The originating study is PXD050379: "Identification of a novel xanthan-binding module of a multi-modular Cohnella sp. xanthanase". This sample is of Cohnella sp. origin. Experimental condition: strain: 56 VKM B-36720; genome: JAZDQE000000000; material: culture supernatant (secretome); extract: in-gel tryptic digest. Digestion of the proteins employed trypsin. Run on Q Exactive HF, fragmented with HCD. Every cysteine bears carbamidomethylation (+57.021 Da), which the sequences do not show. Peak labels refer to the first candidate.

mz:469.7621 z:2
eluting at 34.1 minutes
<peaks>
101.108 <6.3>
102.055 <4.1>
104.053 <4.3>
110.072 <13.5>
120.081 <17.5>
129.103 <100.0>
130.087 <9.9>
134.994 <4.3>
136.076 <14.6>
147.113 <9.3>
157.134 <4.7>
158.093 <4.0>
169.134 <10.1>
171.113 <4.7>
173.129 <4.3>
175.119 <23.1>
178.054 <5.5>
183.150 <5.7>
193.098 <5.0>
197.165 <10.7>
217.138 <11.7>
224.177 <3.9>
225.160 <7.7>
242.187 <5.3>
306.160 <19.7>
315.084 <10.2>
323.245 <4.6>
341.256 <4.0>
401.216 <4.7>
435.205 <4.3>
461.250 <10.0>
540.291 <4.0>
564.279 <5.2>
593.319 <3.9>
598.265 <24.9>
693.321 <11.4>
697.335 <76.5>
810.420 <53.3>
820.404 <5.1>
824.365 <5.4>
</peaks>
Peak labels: 175.119 -> y1+ | 306.160 -> y2+ | 435.205 -> y3+ | 598.265 -> y4+ | 697.335 -> y5+ | 810.420 -> y6+ | 242.187 -> b2+ | 341.256 -> b3+ | 158.093 -> y1-NH3+ | 224.177 -> b2-H2O+ | 225.160 -> b2-NH3+ | 323.245 -> b3-H2O+ | 101.108 -> a1+ | 461.250 -> precursor-NH3++ | 102.055 -> Imm-E | 104.053 -> Imm-M | 136.076 -> Imm-Y
Leading candidate: KLVYEMR (prob. 0.99)
Molecular formula: C42H71N11O11S
Intensity explained: 50%
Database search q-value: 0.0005
Precursor neutral mass: 937.510 Da
Stretches of unproven order: none